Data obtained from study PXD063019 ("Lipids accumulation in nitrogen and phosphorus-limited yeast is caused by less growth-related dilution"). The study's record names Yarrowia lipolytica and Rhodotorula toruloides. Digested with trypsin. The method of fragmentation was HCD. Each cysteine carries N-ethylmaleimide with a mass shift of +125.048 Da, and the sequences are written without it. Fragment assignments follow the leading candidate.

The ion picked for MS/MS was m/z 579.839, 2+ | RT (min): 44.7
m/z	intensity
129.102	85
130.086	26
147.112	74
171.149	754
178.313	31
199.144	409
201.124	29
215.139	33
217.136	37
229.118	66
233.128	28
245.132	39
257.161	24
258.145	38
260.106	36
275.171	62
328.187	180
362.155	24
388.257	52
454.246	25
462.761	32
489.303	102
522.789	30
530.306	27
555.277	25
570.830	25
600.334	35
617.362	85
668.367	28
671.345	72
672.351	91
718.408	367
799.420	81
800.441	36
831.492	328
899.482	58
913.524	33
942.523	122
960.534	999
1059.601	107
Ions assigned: y1 +K at 147.112, y2 +Q at 275.171, y3 +L at 388.257, y4 +T at 489.303, y5 +Q at 617.362, y6 +T at 718.408, y7 +L at 831.492, y8 +E at 960.534, y9 +V at 1059.601, y9++ at 530.306, b2 +VV at 199.144, b3 +E at 328.187, y1-H2O at 129.102, y1-NH3 at 130.086, y2-H2O at 257.161, y2-NH3 at 258.145, y5-NH3 at 600.334, y8-H2O at 942.523, a2 at 171.149, precursor-H2O++ at 570.830, internal VE-CO at 201.124, internal LT at 215.139, internal VE at 229.118
Candidate: VVELTQTLQK
Confidence in the match: secure, 99%
Mods: none
Chemical formula: C51H91N13O17
Backbone bonds with an ion: 9 of 9
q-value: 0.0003
Stretches of unproven order: none